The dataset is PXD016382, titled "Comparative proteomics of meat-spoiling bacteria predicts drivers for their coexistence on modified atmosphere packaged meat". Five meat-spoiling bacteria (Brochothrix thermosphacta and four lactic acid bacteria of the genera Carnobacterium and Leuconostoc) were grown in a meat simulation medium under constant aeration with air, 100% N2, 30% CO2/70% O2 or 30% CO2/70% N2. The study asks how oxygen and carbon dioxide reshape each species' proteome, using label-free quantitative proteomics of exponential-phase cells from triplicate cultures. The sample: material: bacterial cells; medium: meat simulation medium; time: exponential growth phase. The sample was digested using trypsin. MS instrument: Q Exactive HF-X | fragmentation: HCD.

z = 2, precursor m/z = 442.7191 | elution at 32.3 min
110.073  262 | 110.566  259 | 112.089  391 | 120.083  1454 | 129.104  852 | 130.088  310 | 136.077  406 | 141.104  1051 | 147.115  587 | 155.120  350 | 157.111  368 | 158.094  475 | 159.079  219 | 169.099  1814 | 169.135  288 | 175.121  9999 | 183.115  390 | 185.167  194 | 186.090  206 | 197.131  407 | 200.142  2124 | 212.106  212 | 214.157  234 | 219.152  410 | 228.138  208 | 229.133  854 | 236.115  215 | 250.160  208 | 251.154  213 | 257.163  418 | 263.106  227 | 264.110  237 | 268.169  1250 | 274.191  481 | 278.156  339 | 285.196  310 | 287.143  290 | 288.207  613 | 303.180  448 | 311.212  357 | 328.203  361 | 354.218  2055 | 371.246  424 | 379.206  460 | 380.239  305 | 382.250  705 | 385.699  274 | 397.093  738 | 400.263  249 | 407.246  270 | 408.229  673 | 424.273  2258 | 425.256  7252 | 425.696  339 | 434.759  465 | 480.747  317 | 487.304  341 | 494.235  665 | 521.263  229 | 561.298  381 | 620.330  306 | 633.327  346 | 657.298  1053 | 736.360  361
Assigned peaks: 147.115 y1 | 278.156 y2 | 379.206 y3 | 494.235 y4 | 657.298 y5 | 385.699 y6++ | 228.138 b2 | 129.104 y1-H2O | 130.088 y1-NH3 | 200.142 a2 | 136.077 immonium Y
Proposed peptide: NIYN(deam)TMK
ID confidence: strong, 85%
Alternative assignments: none of these [very weak, 15%]
PTMs: deamidation on N4
Calculated mass: 883.4110 Da
Precursor mass error: +14.3 ppm
Share of listed intensity explained: 14%
Source protein: Zinc-dependent alcohol dehydrogenase family protein (KII88_01880, A0AB35FY11)
Observed mass: 883.424 Da